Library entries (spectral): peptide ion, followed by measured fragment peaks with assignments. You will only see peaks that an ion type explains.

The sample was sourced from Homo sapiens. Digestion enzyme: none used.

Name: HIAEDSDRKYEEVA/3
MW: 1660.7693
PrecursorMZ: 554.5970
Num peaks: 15
110.072 644 imm. H
136.076 212 imm. Y
189.123 77 y2
223.155 999 a2
251.150 643 b2
304.176 85 b3-H2O
322.188 53 b3
451.229 95 b4
462.709 51 b8^2
548.599 43 parent-H2O^3
566.258 74 b5
706.320 47 y12^2
1344.611 151 b11
1445.666 212 a12
1473.660 411 b12
P(correct): 99%

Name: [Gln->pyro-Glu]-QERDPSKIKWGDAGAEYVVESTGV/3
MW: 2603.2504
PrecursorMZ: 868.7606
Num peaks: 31
118.087 38 y1
136.076 185 imm. Y
157.097 34 y2-H2O
159.077 108 int. TG
175.108 90 y2
189.087 52 int. ST
199.144 42 int. VV
229.118 59 int. VE
258.145 41 y3-H2O
263.139 41 int. YV
276.155 65 y3
345.177 35 y4-H2O
363.186 41 y4
512.209 297 b4
591.297 28 y6
696.293 40 b6
776.379 46 b14^2
824.390 80 b7
937.471 64 b8
957.955 112 b17^2
998.481 30 b18-H2O^2
1007.487 120 b18^2
1065.559 57 b9
1121.534 115 b20^2
1622.783 102 b15
1751.831 642 b16
1886.901 238 a17
1914.902 921 b17
1985.976 111 a18
2013.967 999 b18
2311.102 90 b21-H2O
P(correct): 99%

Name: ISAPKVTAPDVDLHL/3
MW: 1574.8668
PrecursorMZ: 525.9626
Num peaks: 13
110.072 999 imm. H
173.128 289 a2
183.113 448 b2-H2O
201.123 531 b2
251.150 301 y2-H2O
269.161 930 y2
382.244 302 y3
479.298 302 b5-H2O
497.306 401 b5
596.341 354 y5
677.327 332 int. PDVDLH
711.369 552 y6
808.425 720 y7
P(correct): 99%